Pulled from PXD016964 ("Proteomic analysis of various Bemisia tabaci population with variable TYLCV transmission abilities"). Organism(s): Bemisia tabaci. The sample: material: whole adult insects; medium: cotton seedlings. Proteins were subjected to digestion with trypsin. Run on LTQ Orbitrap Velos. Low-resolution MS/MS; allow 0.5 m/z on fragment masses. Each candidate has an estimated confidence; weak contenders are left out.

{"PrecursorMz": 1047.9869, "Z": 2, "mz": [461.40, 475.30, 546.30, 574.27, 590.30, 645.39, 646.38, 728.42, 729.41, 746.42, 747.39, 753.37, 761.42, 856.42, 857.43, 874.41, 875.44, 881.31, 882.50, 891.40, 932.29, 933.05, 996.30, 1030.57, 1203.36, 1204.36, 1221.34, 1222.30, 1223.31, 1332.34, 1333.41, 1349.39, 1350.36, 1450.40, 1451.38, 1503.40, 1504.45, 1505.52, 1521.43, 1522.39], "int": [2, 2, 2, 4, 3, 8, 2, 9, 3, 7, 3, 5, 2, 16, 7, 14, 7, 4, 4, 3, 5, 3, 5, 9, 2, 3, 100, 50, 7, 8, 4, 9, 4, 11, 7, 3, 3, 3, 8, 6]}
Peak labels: 475.30: y4+ | 590.30: y5+ | 753.37: y6+ | 881.31: y7+ | 996.30: y8+ | 1221.34: y10+ | 1349.39: y11+ | 1450.40: y12+ | 1521.43: y13+ | 761.42: y13++ | 891.40: y15++ | 574.27: b5+ | 645.39: b6+ | 746.42: b7+ | 874.41: b8+ | 1203.36: y10-H2O+ | 1204.36: y10-NH3+ | 1332.34: y11-NH3+ | 1504.45: y13-NH3+ | 728.42: b7-H2O+ | 856.42: b8-H2O+ | 546.30: a5+ | 646.38: b6+ M+1 | 729.41: b7-H2O+ M+1 | 747.39: b7+ M+1 | 875.44: b8+ M+1 | 1222.30: y10+ M+1 | 1333.41: y11-NH3+ M+1 | 1350.36: y11+ M+1 | 1451.38: y12+ M+1 | 1522.39: y13+ M+1
Rank 1: ALEFLATQPQDQYDDQGR
Confidence: high
Modified residues: none | Chemical formula: C90H135N25O33 | Calculated monoisotopic mass: 2093.9654 Da | Error: -2.9 ppm | Share of listed intensity explained: 88% | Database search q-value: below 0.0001 | Protein: Cuticular protein (BEMITA_LOCUS6318, A0A9P0F3F1) | Protein positions: 145-162 | Organism: Bemisia tabaci | Neutral mass: 2093.959 Da